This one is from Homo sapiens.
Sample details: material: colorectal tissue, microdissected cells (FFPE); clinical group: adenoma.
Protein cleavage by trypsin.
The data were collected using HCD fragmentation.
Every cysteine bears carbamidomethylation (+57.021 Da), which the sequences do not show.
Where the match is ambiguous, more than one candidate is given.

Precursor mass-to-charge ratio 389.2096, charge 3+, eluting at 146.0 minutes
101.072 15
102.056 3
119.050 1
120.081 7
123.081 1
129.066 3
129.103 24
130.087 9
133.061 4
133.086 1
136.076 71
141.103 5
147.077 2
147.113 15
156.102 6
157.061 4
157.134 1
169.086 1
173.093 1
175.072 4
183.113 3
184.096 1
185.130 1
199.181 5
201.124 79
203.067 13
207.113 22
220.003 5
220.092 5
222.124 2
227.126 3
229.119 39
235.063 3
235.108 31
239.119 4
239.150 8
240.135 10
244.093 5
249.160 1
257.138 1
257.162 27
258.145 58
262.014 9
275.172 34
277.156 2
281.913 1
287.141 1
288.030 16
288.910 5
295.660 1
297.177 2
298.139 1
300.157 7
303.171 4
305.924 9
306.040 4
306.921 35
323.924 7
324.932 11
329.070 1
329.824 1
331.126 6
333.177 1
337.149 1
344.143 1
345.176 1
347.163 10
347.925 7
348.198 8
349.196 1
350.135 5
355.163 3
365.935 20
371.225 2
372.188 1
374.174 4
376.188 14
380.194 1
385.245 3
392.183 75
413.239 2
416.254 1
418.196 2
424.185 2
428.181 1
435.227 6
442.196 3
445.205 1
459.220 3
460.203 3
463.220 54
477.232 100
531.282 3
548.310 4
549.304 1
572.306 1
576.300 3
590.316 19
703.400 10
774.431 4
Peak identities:
mz,ion
101.072,Q immonium
129.103,y1-H2O
130.087,y1-NH3
136.076,Y immonium
147.113,y1
157.134,int(AL-CO)
175.072,int(SD-CO)
185.130,int(AL)
201.124,a2
203.067,int(SD)
207.113,int(YA-CO)
229.119,b2
235.108,int(YA)
239.119,y4²⁺
244.093,int(DQ)
249.160,int(IY-CO)
257.162,y2-H2O
258.145,y2-NH3
275.172,y2
277.156,int(IY)
295.660,y5²⁺
331.126,int(SDQ)
372.188,y3-H2O
374.174,b3-H2O
385.245,int(ALIS)
392.183,b3
435.227,a4
445.205,b4-H2O
459.220,y4-H2O
460.203,y4-NH3
463.220,b4
477.232,y4
548.310,a5
572.306,y5-H2O
576.300,b5
590.316,y5
703.400,y6
774.431,y7
Leading candidate: DIYALISDQK (0.99)
Mods: none
Chemical formula: C52H84N12O18
Calculated monoisotopic mass: 1164.6027 Da
Backbone bonds with an ion: 7 of 9
Organism: Homo sapiens
Measured neutral mass: 1164.607 Da